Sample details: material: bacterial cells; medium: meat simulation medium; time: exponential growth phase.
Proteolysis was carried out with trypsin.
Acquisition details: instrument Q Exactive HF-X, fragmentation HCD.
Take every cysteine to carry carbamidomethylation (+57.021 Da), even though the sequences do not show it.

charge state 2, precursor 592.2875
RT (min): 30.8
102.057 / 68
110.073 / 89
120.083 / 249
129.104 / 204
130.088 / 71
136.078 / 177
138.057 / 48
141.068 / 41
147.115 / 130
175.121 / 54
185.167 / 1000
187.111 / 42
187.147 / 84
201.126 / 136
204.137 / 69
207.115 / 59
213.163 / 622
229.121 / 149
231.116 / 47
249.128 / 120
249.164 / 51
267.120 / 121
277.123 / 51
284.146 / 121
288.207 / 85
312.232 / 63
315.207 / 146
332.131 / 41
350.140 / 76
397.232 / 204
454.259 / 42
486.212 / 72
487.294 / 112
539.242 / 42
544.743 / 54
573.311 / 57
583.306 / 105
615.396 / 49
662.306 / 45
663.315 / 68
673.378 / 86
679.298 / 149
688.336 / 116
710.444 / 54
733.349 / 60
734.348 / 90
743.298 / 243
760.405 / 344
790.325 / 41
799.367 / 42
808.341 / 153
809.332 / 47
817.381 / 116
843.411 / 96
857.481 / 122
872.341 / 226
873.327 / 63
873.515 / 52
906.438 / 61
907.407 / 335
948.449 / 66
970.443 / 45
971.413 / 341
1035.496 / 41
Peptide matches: {"VIVEGM(ox)NMM(ox)K": "50%", "VIVEGM(ox)NM(ox)MK": "45%", "VIVEGMNM(ox)M(ox)K": "5%"}
Source protein: Large ribosomal subunit protein uL24 (rplX, A0AAW9K5I3)
Position in protein: 33-42
Assigned peaks (best match):
185.167: a(2)
213.163: b(2)
971.413: y(8)
907.407: y(8)-CH4SO
743.298: y(6)
872.341: y(7)
129.104: y(1)-H2O
808.341: y(7)-CH4SO
679.298: y(6)-CH4SO
147.115: y(1)
486.212: y(8)²⁺
130.088: y(1)-NH3
102.057: E immonium
312.232: b(3)
277.123: y(2)-NH3
539.242: y(4)